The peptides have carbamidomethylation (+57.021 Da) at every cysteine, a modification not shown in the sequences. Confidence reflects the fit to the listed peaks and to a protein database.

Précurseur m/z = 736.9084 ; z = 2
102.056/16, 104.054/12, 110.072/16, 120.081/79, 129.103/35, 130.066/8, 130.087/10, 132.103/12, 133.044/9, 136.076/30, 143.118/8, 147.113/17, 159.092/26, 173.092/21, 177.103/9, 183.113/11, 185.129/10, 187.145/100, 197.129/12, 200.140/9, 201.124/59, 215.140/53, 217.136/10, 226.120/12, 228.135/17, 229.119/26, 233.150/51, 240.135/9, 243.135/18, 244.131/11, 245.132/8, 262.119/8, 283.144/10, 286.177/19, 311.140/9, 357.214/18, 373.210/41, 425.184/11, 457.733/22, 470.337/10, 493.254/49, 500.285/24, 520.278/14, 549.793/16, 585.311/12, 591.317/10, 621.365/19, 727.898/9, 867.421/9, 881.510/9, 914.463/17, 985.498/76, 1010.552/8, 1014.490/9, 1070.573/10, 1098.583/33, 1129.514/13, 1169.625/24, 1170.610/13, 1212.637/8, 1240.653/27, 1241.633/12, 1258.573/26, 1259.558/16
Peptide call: ERLSGEIEAIAATL
Assignment confidence: 90%
Modifications: none
Formula: C63H109N17O23
Precursor error: +9.5 ppm
Intensity explained: 36%
Backbone bonds with an ion: 6 of 13
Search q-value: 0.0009
Protein match: Dolichyl-diphosphooligosaccharide--protein glycosyltransferase subunit 1 (NEMVEDRAFT_v1g241029, A7RVR9)
Protein positions: 589-602
Fragment assignments:
y1: 132.103
y2: 233.150
b8: 914.463
b8++: 457.733
b9: 985.498
b9++: 493.254
b10: 1098.583
b10++: 549.793
b11: 1169.625
b11++: 585.311
b12: 1240.653
y2-H2O: 215.140
y3-H2O: 286.177
y4-H2O: 357.214
a1: 102.056
p-H2O++: 727.898
internal AAT-H2O: 226.120
internal AAT: 244.131

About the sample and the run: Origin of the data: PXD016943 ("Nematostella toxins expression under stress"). The sample material stems from Nematostella vectensis. Experimental condition: material: whole polyps (3 females pooled); strain: North Carolina population; treatment: control (20 °C, normal conditions). Enzymatic digestion was performed using trypsin. MS/MS on Q Exactive, fragmentation by HCD.